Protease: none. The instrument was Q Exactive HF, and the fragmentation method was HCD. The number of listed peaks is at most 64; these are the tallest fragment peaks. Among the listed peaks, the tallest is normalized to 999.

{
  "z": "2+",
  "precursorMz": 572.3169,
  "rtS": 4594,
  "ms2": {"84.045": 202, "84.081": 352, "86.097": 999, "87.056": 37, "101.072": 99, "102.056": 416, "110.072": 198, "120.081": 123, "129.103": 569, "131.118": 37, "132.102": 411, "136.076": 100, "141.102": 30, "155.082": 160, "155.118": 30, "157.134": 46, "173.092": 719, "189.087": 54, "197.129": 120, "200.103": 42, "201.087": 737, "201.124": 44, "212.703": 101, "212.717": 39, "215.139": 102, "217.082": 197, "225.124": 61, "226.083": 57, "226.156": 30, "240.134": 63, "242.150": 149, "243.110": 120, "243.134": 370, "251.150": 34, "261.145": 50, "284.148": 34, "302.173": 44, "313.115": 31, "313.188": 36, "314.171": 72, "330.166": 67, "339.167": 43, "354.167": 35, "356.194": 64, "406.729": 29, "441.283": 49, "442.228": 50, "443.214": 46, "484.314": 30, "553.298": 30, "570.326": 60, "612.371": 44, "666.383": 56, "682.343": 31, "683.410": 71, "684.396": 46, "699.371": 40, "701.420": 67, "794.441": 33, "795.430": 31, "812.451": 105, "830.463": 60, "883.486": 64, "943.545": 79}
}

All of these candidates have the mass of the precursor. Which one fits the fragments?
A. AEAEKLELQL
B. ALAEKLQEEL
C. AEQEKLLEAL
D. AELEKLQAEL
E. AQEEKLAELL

Answer: D

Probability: 0.99
What each peak is: 84.045 = imm. E-H2O | 84.081 = imm. K-NH3 | 86.097 = imm. L/I | 101.072 = imm. Q | 102.056 = imm. E | 132.102 = y1 | 173.092 = a2 | 200.103 = int. QA | 201.087 = b2 | 242.150 = int. LQ | 243.134 = y2-H2O | 261.145 = y2 | 313.188 = int. LQA | 314.171 = b3 | 406.729 = b7^2+ | 441.283 = int. KLQA | 442.228 = y4-H2O | 443.214 = b4 | 484.314 = int. LEKL | 553.298 = b5-H2O | 666.383 = b6-H2O | 683.410 = y6-H2O | 684.396 = b6 | 701.420 = y6 | 794.441 = b7-H2O | 795.430 = b7-NH3 | 812.451 = b7 | 830.463 = y7 | 883.486 = b8 | 943.545 = y8